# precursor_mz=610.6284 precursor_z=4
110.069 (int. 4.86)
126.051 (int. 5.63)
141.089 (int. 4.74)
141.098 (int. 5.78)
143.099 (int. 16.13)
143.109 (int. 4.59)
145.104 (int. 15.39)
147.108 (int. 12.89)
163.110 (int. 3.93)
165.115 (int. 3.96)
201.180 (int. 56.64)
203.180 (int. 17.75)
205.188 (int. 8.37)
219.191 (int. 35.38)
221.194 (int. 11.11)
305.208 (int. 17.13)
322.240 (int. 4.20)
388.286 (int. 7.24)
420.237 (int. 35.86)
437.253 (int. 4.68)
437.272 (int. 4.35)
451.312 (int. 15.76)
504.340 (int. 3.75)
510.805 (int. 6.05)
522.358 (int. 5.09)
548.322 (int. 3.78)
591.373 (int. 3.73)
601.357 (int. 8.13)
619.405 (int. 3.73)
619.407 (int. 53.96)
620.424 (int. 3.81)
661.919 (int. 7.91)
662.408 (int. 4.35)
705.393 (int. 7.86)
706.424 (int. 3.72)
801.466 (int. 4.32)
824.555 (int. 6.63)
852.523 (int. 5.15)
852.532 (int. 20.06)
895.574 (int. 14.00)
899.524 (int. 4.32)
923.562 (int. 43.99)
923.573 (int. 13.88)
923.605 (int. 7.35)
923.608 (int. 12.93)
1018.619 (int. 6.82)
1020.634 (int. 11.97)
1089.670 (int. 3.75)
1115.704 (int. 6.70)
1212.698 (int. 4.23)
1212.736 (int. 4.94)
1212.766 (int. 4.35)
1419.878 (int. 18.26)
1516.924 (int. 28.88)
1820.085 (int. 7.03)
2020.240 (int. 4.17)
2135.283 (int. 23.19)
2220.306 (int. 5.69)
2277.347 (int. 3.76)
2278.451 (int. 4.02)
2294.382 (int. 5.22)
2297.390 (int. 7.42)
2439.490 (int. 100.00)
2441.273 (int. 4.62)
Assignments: y1 at 451.31, y2 at 522.36, y3 at 619.41, y7++ at 661.92, y8 at 1419.88, y9 at 1516.92, y11 at 2020.24, b1 at 420.24, b2 at 852.53, b3 at 923.57, b4 at 1020.63, y2-H2O at 504.34, a2 at 824.56, a3 at 895.57, prec at 2439.49
ID: (itraq8)-DK(itraq8)APPPSSK(itraq8)PAK(itraq8), 0.99
Mods: an iTRAQ 8-plex tag on the N-terminus, an iTRAQ 8-plex tag on K2, an iTRAQ 8-plex tag on K9 and an iTRAQ 8-plex tag on K12 | Formula: C82[13C]28H187N27[15N]4O29 | Calculated monoisotopic mass: 2438.4932 Da | Matched intensity: 43% | Bonds covered: 8 of 11 | Neutral mass: 2438.484 Da | Residues whose order the peaks leave open: P6-K9

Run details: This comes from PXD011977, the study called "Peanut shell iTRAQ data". The sample comes from Arachis hypogaea. Sample conditions: run type: fraction series; material: shell; extract: high-pH reversed-phase peptide fraction; itraq channels: mixed treatment conditions. The proteins had been digested by trypsin. Instrument for these spectra: TripleTOF 5600.